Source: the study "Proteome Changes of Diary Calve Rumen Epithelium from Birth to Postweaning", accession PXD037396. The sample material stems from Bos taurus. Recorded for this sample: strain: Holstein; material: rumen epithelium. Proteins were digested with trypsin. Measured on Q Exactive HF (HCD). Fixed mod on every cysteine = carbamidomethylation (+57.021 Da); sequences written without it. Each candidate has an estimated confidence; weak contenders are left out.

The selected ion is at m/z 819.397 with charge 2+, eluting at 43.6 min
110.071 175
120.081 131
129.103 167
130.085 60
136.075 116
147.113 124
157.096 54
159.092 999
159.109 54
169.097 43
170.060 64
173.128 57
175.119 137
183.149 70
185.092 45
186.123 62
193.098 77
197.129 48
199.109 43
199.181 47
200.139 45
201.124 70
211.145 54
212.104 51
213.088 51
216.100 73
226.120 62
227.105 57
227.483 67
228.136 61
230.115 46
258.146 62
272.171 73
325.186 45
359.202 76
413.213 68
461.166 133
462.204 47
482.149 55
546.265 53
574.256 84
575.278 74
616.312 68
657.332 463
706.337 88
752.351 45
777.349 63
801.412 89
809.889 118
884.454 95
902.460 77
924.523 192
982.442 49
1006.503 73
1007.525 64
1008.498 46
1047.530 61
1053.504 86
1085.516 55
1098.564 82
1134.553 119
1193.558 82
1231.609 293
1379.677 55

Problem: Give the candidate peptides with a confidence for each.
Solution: GYWPSYNIPFHEK, highly likely

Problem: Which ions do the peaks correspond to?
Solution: 159.092 = Imm-W, 657.332 = y5, 1231.609 = y10, 110.071 = Imm-H, 129.103 = y1-H2O, 120.081 = Imm-F, 147.113 = y1, 1134.553 = y9, 136.075 = Imm-Y, 884.454 = y7, 193.098 = a2, 575.278 = internal PSYNI, 183.149 = internal IP-CO, 413.213 = y3, 616.312 = y10^2, 258.146 = y2-H2O, 1047.530 = y8, 228.136 = internal NI, 130.085 = y1-NH3, 157.096 = internal PS-CO, 211.145 = internal IP, 200.139 = internal NI-CO, 185.092 = internal PS, 325.186 = internal NIP

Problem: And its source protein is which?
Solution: Phospholipase B-like 1 (PLBD1, Q9GL30), residues 393 to 405.

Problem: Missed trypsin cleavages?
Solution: Missed cleavages: none.

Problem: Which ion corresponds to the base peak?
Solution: The ion at m/z 159.092 is Imm-W, corresponding to the immonium ion of tryptophan.

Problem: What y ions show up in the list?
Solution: y1, y3, y5, y7, y8, y9 and y10.